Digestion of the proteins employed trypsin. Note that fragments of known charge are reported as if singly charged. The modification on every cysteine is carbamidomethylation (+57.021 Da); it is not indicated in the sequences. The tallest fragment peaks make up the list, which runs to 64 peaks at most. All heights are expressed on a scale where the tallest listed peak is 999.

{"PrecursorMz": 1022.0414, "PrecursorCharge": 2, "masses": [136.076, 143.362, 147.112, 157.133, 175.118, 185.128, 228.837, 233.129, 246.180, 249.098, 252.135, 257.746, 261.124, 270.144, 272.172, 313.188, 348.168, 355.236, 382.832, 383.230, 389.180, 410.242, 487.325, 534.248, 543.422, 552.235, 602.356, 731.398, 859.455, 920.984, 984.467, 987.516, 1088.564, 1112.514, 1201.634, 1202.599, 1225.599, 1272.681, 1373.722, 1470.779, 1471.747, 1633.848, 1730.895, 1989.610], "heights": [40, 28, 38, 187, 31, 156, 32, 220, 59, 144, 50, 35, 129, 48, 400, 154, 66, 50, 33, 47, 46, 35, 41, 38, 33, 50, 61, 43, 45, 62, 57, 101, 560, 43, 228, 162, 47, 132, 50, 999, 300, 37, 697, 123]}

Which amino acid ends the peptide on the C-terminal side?
Lysine, written K.

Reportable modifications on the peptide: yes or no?
No modification to report.

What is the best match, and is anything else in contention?
ALQPYPTAITQQEDQLVK, probability 99%

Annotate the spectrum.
{"immonium Y": 136.076, "y1": 147.112, "a2": 157.133, "b2": 185.128, "internal-PY-CO": 233.129, "y2": 246.180, "internal-PTA-H2O": 252.135, "internal-PY": 261.124, "internal-PTA": 270.144, "b3": 313.188, "internal-PTAI": 383.230, "internal-QPY": 389.180, "b4": 410.242, "y4": 487.325, "y5": 602.356, "y6": 731.398, "y7": 859.455, "y16-H2O++": 920.984, "y8": 987.516, "y9": 1088.564, "y10": 1201.634, "y11": 1272.681, "y12": 1373.722, "y13": 1470.779, "y14": 1633.848, "y15": 1730.895}

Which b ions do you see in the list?
b2, b3 and b4.

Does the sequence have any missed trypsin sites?
No, none.

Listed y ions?
y1, y2, y4, y5, y6, y7, y8, y9, y10, y11, y12, y13, y14 and y15.